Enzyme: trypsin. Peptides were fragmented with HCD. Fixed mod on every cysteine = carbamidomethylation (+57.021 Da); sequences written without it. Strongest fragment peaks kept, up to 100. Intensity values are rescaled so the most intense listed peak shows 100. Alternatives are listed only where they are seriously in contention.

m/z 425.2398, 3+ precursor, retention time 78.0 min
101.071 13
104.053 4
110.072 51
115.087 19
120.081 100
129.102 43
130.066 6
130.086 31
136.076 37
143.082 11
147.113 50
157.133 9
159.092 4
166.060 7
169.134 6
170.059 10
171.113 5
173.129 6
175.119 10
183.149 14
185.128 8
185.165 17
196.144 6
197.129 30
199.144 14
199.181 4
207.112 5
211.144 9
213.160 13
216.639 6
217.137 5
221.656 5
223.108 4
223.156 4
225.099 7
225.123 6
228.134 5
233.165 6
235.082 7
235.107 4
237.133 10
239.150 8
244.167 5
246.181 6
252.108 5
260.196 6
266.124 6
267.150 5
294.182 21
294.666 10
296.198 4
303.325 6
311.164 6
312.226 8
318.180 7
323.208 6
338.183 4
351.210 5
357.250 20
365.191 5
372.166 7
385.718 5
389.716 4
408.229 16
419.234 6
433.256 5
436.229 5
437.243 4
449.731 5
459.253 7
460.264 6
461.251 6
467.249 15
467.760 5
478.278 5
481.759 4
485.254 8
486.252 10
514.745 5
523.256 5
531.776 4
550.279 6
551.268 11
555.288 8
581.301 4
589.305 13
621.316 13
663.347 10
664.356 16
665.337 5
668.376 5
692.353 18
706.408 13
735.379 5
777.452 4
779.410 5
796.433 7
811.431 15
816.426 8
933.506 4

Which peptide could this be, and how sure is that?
{"QLVHQLNFFK": 0.99}

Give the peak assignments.
147.11 y1+ +K
294.18 y2+ +F
555.29 y4+ +NF
668.38 y5+ +L
796.43 y6+ +Q
933.51 y7+ +H
467.25 y7++
478.28 b4+
129.10 y1-H2O+
130.09 y1-NH3+
779.41 y6-NH3+
225.12 b2-NH3+
323.21 b3-H2O+
460.26 b4-H2O+
461.25 b4-NH3+
589.31 b5-NH3+
294.67 b5-H2O++
351.21 b6-H2O++
816.43 b7-NH3+
408.23 b7-H2O++
481.76 b8-H2O++
101.07 a1+
419.23 precursor-H2O+++
365.19 VHQ internal
110.07 imm H
120.08 imm F

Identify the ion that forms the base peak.
The peak at m/z 120.081 comes from imm F, that is, the immonium ion of phenylalanine.

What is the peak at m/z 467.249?
Assignment for m/z 467.249: y7++, i.e. the last 7 residues (HQLNFFK), charge 2+.

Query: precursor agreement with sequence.
Since the calculated m/z is 425.2399, the error works out to -0.3 ppm.

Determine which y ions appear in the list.
y1, y2, y4, y5, y6 and y7.